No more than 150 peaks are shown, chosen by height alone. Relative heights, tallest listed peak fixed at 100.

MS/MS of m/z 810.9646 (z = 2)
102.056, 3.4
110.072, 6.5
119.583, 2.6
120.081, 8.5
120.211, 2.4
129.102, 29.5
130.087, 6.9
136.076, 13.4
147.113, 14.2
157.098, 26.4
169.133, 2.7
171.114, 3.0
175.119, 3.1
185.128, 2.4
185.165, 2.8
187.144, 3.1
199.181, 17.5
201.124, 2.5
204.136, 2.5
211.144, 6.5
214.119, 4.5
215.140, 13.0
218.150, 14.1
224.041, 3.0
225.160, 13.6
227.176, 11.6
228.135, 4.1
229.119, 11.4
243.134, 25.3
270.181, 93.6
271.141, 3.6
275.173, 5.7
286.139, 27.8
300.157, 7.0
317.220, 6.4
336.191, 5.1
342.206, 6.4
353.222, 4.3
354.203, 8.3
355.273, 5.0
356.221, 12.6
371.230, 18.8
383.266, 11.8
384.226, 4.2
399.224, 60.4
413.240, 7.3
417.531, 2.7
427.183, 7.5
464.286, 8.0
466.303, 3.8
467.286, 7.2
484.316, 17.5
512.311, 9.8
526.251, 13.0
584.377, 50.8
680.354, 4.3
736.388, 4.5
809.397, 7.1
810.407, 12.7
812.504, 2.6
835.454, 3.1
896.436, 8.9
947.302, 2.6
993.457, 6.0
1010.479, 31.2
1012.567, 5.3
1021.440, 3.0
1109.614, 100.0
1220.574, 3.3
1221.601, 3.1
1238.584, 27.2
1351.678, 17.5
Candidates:
* LGVEIPAEEVPLVQK [99%]
Modified residues: none; Chemical formula: C74H125N17O23; Mass error: +0.8 ppm; Explained intensity: 52%; Bonds covered: 8 of 14; Organism: Bacillus subtilis; Residues the ladder does not order: L1-G2, A7-V10, P11-V13
Peak labels:
| m/z | ion |
|---|---|
| 1109.614 | y10 |
| 270.181 | b3 |
| 399.224 | b4 |
| 584.377 | y5 |
| 129.102 | y1-H2O |
| 286.139 | internal GVE |
| 371.230 | a4 |
| 484.316 | a5 |
| 147.113 | y1 |
| 526.251 | internal PAEEV |
| 512.311 | b5 |
| 427.183 | internal PAEE |
| 130.087 | y1-NH3 |
| 342.206 | internal VEI |
| 275.173 | y2 |
| 1012.567 | y9 |
| 102.056 | immonium E |
| 171.114 | b2 |

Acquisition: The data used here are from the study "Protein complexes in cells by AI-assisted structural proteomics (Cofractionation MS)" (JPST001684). Taxonomy: Bacillus subtilis subsp. subtilis str. 168. Sample conditions: strain: 168. Protease: trypsin. Measured on Q Exactive.